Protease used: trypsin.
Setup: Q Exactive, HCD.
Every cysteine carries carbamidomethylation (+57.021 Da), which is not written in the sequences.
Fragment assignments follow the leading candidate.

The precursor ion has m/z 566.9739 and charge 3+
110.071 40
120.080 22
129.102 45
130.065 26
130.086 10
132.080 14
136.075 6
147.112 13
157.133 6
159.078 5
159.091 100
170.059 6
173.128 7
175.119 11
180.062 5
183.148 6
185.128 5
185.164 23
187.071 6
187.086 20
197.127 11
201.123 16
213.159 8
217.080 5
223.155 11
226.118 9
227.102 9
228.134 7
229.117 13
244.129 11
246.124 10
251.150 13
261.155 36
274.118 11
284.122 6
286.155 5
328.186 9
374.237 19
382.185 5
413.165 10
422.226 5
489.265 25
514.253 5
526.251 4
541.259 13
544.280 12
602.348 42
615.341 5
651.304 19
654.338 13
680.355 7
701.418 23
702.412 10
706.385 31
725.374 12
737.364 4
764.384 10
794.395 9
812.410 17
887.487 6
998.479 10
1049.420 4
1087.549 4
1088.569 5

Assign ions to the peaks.
y1 147.112; y2 261.155; y3 374.237; y4 489.265; y5 602.348; y6 701.418; y7 887.487; b5 541.259; b6 654.338; b7 725.374; b8 812.410; b9 998.479; y1-H2O 129.102; y1-NH3 130.086; y2-NH3 244.129; b8-H2O 794.395; internal PEG 284.122; internal VLD 328.186; internal PEGE 413.165; internal PEGEI 526.251; imm(W) 159.091

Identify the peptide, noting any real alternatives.
KPEGEIASWVLDINK
Certainty: 99%
Other contenders: -

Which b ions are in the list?
b5, b6, b7, b8 and b9.

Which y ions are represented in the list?
y1, y2, y3, y4, y5, y6 and y7.